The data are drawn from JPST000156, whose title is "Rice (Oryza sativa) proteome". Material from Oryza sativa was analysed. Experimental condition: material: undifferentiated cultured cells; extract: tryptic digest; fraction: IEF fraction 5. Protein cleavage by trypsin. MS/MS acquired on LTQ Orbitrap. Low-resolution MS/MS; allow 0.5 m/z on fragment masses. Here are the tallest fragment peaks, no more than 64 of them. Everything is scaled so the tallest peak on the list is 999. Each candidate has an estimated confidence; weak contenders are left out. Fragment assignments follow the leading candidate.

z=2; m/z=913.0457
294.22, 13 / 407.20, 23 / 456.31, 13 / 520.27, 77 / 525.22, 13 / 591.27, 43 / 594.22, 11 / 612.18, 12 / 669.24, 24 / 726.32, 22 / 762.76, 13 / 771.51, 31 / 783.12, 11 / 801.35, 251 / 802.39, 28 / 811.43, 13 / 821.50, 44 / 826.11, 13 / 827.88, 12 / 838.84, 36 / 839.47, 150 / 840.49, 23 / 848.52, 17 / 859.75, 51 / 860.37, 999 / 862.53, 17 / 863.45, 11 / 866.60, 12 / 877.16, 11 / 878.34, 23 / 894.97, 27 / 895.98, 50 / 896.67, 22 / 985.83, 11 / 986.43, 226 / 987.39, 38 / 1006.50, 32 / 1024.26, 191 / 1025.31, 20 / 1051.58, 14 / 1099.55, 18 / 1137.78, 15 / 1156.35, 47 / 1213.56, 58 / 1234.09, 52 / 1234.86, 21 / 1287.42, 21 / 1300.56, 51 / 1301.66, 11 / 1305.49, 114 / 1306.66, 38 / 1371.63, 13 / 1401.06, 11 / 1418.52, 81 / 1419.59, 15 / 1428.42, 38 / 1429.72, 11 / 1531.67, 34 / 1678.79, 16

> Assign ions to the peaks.
407.20: y3 +LM[Oxidation]K, 520.27: y4 +L, 591.27: y5 +A, 801.35: y7 +PL, 986.43: y9 +GQ, 1156.35: y11 +GI, 1213.56: y12 +G, 1300.56: y13 +S, 771.51: y16^2 +LGA, 669.24: b8, 726.32: b9 +G, 839.47: b10 +I, 1024.26: b12 +GQ, 1305.49: b15 +PLA, 1418.52: b16 +L, 1531.67: b17 +L, 1678.79: b18 +M[Oxidation], 821.50: b10-18, 878.34: b11-18, 1006.50: b12-18, 1287.42: b15-18, 802.39: y7 M+1, 840.49: b10 M+1, 987.39: y9 M+1, 1025.31: b12 M+1, 1301.66: y13 M+1, 1306.66: b15 M+1, 1419.59: b16 M+1

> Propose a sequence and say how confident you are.
VAILGASGGIGQPLALLM[Oxidation]K - very strong